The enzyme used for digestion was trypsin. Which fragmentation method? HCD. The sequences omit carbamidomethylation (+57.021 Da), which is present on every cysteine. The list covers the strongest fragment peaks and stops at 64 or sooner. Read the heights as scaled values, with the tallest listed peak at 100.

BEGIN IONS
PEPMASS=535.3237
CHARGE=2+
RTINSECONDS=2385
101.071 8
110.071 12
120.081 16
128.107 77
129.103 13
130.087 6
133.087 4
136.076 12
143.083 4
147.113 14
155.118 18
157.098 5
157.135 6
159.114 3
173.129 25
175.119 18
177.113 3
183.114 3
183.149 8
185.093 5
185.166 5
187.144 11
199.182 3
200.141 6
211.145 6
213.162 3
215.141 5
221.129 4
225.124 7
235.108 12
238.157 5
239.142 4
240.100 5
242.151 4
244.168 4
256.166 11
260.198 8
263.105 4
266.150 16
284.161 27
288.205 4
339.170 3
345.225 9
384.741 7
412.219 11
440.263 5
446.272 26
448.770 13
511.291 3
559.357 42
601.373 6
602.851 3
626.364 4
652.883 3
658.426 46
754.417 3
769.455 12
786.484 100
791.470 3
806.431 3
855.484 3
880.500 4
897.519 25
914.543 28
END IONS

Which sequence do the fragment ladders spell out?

The precursor ion at m/z 535.3237 carries charge 2+, so its neutral mass is 1068.633 Da.

Reading the y ions from the C-terminus, with water plus a proton (19.018) as the start:
y1 175.119: +156.101 = R
y2 288.205: +113.086 = L/I
y3 345.225: +57.020 = G
y4 446.272: +101.047 = T
y5 559.357: +113.085 = L/I
y6 658.426: +99.069 = V
y7 786.484: +128.058 = Q
y8 914.543: +128.059 = Q
Last y -> MH+ (whole peptide): 155.10 = L/I with the terminal +42.01

b series, reading in from the N-terminus, initial value a proton (1.007):
b 284.161: +283.154 = unidentified residues
b 412.219: +128.058 = Q
b 511.291: +99.072 = V

We match the spectrum to [Acetyl]-LQQVLTGLR, calculated mass 1068.629 Da. Telling L from I takes more than these masses.

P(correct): 99%
Peak identities:
imm(Q)	101.071
a1	128.107
y1	175.119
internal VL-CO	185.166
internal LT-CO	187.144
internal VL	213.162
internal LT	215.141
a2	256.166
b2-H2O	266.150
b2	284.161
y2	288.205
y3	345.225
y7-H2O^2	384.741
b3	412.219
y4	446.272
y8-H2O^2	448.770
b4	511.291
y5	559.357
y6	658.426
y7-NH3	769.455
y7	786.484
y8-NH3	897.519
y8	914.543